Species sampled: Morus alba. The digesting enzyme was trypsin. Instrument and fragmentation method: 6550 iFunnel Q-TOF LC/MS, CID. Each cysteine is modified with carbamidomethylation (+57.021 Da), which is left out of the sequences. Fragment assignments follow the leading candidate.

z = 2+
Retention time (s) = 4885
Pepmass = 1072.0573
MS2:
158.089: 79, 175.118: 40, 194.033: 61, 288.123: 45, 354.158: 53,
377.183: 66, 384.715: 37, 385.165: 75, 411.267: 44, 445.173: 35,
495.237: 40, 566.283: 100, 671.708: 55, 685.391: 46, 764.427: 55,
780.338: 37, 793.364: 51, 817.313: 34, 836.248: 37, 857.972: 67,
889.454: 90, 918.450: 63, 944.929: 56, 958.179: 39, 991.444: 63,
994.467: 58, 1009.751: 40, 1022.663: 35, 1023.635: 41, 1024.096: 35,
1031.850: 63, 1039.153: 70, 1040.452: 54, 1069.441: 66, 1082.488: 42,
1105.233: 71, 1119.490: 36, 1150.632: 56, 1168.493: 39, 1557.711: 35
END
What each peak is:
m/z 175.12: y1 +R
m/z 566.28: b5
m/z 994.47: b9
Best hit: VITDHGEEITADVVLFATGR
How sure: tentative, 60%
Alternatives: none of these, tentative, 40%